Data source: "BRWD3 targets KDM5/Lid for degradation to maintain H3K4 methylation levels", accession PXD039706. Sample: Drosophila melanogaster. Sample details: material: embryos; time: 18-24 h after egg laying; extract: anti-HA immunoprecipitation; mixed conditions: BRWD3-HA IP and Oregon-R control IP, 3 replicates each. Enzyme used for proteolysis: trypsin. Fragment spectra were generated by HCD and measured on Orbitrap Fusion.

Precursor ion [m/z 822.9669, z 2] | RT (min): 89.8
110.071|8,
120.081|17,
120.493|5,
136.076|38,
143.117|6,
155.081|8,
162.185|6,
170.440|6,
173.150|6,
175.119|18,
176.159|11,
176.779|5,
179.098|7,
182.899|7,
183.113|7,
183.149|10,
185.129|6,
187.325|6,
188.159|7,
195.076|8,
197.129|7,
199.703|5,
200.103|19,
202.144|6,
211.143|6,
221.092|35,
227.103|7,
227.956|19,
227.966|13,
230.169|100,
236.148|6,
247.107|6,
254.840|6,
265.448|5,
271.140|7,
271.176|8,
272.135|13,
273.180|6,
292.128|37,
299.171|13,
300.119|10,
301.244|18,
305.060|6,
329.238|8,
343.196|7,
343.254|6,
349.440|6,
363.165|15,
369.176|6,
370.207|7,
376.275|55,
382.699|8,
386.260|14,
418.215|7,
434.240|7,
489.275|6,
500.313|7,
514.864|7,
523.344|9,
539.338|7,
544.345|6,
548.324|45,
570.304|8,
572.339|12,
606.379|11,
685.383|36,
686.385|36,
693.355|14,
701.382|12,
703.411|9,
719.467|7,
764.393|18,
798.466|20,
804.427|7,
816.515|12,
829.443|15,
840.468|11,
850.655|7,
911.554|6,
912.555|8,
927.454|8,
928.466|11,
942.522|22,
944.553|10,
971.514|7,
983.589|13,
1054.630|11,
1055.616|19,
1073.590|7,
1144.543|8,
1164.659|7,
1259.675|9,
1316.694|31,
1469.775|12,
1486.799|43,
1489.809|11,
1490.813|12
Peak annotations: y1 175.119, cleaved tag 230.169, y2-NH3 272.135, a1 301.244, b1 329.238, b2 386.260, y4 489.275, a3 544.345, b3 572.339, y6-NH3 686.385, b4 701.382, y6 703.411, b5 829.443, b6 942.522, y8 944.553, b7 1055.616, y9 1073.590, y10 1259.675, y11 1316.694
Proposed peptide: [TMT6plex]-VGWEQLLTSINR
ID confidence: almost certain, 99%
Mods: a TMT 6/10/11-plex tag on the N-terminus
Formula: C71[13C]4H122N19[15N]O21
Theoretical neutral mass: 1643.9198 Da
Error: -0.3 ppm
Bonds covered: 9 of 11
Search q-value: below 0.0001
Protein match: Alpha-actinin, sarcomeric (Actn, P18091)
Location: 747-758
Organism: Drosophila melanogaster
Precursor neutral mass: 1643.919 Da